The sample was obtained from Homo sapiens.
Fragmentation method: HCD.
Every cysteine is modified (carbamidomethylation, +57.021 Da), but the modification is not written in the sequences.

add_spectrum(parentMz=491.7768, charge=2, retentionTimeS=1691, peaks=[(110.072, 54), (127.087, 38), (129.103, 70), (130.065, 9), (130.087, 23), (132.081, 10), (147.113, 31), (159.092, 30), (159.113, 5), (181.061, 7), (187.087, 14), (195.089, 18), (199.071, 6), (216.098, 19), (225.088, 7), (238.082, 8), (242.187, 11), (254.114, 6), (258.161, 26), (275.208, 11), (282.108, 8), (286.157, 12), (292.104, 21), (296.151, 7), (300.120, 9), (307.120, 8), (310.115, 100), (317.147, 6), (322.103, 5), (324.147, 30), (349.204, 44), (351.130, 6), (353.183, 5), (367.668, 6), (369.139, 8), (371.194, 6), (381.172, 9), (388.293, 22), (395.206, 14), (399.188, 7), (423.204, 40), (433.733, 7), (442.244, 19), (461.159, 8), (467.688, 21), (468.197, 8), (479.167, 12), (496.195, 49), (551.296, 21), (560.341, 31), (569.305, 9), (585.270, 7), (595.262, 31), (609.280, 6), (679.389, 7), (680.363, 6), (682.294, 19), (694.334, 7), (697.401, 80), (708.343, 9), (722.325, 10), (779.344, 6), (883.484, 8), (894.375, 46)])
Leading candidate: VWHGDIKK
ID confidence: 99%
Molecular formula: C46H71N13O11
Error: -0.6 ppm
Share of listed intensity explained: 55%
Bonds covered: 6 of 7
Protein's organism: Homo sapiens
Measured neutral mass: 981.539 Da
Order taken from the database: G4-D5
Annotated peaks: 147.113 -> y1+ | 275.208 -> y2+ | 388.293 -> y3+ | 560.341 -> y5+ | 697.401 -> y6+ | 349.204 -> y6++ | 883.484 -> y7+ | 442.244 -> y7++ | 286.157 -> b2+ | 595.262 -> b5+ | 708.343 -> b6+ | 129.103 -> y1-H2O+ | 130.087 -> y1-NH3+ | 679.389 -> y6-H2O+ | 433.733 -> y7-NH3++ | 258.161 -> a2+ | 310.115 -> internal HGD | 496.195 -> internal WHGD | 110.072 -> imm H | 159.092 -> imm W